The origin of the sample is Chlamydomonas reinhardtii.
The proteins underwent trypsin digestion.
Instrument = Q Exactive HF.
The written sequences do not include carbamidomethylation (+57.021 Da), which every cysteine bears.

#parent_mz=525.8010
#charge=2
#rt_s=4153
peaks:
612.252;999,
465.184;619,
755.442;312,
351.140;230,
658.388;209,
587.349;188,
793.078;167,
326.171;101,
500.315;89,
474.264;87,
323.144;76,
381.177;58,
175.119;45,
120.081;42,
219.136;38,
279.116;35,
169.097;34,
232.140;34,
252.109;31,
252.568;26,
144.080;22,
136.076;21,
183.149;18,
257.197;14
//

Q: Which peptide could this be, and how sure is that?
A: [Gln->pyro-Glu]-QAIPALLEGR
Probability correct: 99%

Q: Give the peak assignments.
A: y1 = 175.119 | y2 = 232.140 | y4 = 474.264 | y5 = 587.349 | y6 = 658.388 | y7 = 755.442

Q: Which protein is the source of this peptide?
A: RNA helicase (CHLRE_05g238900v5, A0A2K3DT16), residues 284 to 293.

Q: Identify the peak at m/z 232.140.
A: That peak, m/z 232.140, is y2: the last 2 residues (GR), charge 1+.

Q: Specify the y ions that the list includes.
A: y1, y2, y4, y5, y6 and y7.

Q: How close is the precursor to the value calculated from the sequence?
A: The error is +0.5 ppm relative to the theoretical m/z of 525.8007.